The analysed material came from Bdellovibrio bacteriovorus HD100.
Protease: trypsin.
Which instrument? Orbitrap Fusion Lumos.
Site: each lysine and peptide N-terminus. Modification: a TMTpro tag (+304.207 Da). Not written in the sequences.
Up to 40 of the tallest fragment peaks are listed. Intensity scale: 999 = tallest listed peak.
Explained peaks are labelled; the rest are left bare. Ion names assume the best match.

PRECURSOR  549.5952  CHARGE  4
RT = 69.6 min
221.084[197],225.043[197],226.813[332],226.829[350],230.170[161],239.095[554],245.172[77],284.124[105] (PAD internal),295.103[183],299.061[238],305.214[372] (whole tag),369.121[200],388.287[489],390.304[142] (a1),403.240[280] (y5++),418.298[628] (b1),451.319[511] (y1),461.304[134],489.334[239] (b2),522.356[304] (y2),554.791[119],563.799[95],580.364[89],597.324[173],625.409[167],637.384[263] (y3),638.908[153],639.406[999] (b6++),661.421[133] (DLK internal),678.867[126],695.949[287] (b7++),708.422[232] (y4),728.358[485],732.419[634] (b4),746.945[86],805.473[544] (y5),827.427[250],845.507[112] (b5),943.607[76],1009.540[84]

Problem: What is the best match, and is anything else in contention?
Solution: IAQDLKLPADAK
Reliability: 99%

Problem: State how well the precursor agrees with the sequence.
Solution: Theory gives m/z 549.5949; the error is then +0.5 ppm.

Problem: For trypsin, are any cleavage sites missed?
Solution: 1 left uncut: after K6.

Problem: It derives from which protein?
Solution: Aspartokinase (lysC, Q6MRF3), residues 76 to 87.

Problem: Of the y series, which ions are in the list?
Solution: y1, y2, y3, y4 and y5.